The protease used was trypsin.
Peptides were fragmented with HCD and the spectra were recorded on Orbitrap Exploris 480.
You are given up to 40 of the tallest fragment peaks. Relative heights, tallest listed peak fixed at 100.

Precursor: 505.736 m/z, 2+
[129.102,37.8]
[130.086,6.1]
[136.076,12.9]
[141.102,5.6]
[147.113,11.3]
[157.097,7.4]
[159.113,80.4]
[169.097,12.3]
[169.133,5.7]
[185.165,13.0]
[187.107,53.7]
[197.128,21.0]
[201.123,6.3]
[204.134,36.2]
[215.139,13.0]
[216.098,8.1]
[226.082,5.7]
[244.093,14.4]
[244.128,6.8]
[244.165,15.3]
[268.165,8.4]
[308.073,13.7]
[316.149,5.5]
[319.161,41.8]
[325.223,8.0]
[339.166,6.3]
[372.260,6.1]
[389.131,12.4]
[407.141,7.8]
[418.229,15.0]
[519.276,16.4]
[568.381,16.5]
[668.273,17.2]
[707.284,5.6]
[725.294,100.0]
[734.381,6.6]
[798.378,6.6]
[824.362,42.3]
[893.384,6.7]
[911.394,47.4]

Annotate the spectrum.
147.113 y1 +K | 204.134 y2 +G | 319.161 y3 +D | 418.229 y4 +V | 519.276 y5 +T | 668.273 y6 +C[+45.9877] | 725.294 y7 +G | 824.362 y8 +V | 911.394 y9 +S | 187.107 b2 +VS | 129.102 y1-H2O | 130.086 y1-NH3 | 707.284 y7-H2O | 893.384 y9-H2O | 169.097 b2-H2O | 268.165 b3-H2O | 159.113 a2 | 157.097 int VG | 201.123 int TV | 244.128 int SVG | 308.073 int GC[+45.9877]T | 316.149 int TVD | 407.141 int VGC[+45.9877]T

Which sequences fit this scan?
VSVGC[+45.9877]TVDGK
Estimated confidence: confident
Runners-up: n/a

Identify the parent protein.
Anaphase-promoting complex subunit 5 (AXG93_3960s1470, A0A176VKF9), residues 1089 to 1098 (other genes whose proteins hold it: 1).

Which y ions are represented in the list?
y1, y2, y3, y4, y5, y6, y7, y8 and y9.

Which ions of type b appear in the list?
b2.